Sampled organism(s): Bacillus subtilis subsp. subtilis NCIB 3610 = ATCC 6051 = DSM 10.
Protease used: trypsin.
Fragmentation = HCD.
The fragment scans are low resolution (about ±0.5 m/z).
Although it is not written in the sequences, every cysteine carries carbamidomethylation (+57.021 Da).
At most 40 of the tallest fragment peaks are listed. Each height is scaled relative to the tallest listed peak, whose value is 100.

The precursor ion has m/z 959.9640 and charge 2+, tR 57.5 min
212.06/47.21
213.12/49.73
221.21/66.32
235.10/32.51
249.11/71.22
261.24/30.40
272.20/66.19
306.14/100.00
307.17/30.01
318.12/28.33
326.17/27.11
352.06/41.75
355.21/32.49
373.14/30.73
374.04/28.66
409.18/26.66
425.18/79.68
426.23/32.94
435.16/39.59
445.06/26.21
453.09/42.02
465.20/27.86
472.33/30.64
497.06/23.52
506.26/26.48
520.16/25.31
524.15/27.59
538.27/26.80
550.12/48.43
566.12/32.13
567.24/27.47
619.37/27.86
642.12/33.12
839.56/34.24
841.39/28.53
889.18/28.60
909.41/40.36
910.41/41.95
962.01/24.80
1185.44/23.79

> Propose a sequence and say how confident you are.
1. TFGFIAPFEAGNTMYPR 99%

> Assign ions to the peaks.
b3+	306.14
a4+	425.18
b2+	249.11
a2+	221.21
y2+	272.20
b4+	453.09
y8+	909.41
y3+	435.16
y4+ or b5+	566.12
b6-H2O+	619.37
a5+	538.27
y9++	520.16
y10+	1185.44

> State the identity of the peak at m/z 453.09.
The signal at m/z 453.09 is annotated b4+: the first 4 residues (TFGF), charge 1+.